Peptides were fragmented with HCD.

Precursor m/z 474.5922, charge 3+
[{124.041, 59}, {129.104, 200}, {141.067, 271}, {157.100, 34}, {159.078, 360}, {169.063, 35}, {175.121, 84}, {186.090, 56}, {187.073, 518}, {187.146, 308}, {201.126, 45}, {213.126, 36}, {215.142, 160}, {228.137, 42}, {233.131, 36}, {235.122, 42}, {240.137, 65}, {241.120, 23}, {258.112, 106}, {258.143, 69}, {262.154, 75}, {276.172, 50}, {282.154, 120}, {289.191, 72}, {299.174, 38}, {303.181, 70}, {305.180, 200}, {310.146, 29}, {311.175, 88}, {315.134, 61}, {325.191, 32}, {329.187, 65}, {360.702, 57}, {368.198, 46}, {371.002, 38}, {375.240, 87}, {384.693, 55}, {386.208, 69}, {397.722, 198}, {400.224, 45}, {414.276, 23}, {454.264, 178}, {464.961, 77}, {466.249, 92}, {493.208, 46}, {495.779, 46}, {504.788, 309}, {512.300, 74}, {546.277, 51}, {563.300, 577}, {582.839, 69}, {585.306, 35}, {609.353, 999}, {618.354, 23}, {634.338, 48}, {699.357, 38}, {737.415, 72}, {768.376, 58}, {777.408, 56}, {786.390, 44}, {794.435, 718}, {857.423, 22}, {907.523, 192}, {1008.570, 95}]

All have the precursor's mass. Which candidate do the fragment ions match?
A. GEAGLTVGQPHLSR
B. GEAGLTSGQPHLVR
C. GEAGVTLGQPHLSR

Pick C, GEAGVTLGQPHLSR.

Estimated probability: 99%
Marked peaks:
ion	m/z
internal GV-CO	129.104
internal GV	157.100
a(2)	159.078
b(2)-H2O	169.063
y(1)	175.121
internal GQ	186.090
b(2)	187.073
internal TL-CO	187.146
internal VT	201.126
internal TL	215.142
internal AGV	228.137
internal PH	235.122
b(3)	258.112
y(2)	262.154
internal LGQ	299.174
y(5)(2+)	305.180
b(4)	315.134
internal AGVT	329.187
y(3)	375.240
y(7)(2+)	397.722
internal TLGQ	400.224
y(8)(2+)	454.264
y(9)-H2O(2+)	495.779
y(9)(2+)	504.788
y(4)	512.300
y(11)(2+)	582.839
y(5)	609.353
y(12)(2+)	618.354
y(6)	737.415
y(7)-NH3	777.408
y(7)	794.435
y(8)	907.523
y(9)	1008.570